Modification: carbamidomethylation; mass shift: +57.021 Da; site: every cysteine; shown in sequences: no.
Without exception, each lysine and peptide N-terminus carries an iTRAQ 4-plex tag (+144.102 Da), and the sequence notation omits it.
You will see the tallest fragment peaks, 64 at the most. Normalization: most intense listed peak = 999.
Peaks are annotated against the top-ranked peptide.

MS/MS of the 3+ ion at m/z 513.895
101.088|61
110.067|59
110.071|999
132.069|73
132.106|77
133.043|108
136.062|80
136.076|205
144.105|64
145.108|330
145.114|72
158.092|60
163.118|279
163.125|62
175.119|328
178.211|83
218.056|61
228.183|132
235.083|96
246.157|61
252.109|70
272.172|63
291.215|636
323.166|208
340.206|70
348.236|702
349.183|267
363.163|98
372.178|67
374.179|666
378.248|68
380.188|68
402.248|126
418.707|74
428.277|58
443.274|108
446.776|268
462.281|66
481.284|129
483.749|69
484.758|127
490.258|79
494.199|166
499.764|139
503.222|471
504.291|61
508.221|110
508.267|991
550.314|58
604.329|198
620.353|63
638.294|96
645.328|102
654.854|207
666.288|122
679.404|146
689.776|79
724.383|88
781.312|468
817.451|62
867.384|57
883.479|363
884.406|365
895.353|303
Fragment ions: 291.22 -> y1 +K; 348.24 -> y2 +G; 508.27 -> y3 +C; 645.33 -> y4 +H; 323.17 -> y4^2; 380.19 -> y5^2 +N; 374.18 -> b3 +GGD; 503.22 -> b4 +E; 666.29 -> b5 +Y; 781.31 -> b6 +D; 895.35 -> b7 +N; 490.26 -> y3-H2O; 638.29 -> a5; 508.22 -> precursor-NH3^3; 252.11 -> internal NH; 110.07 -> immonium H; 133.04 -> immonium C(cam); 136.08 -> immonium Y; 145.11 -> cleaved tag
Peptide candidates:
  GGDEYDNHCGK, probability 0.99
Mods: only the fixed ones | Formula: C57[13C]6H94N18[15N]2O23S | Calculated mass: 1538.6663 Da | Intensity explained: 56% | Bond coverage: 8 of 10 | Species: Mus musculus | Neutral mass: 1538.663 Da | Order not fixed by the main ion series: G1-D3

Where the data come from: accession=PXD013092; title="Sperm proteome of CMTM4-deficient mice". Source organism: Mus musculus. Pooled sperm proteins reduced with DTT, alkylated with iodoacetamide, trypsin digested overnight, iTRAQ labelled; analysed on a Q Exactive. Enzyme used for proteolysis: trypsin. The mass spectrometer was Q Exactive.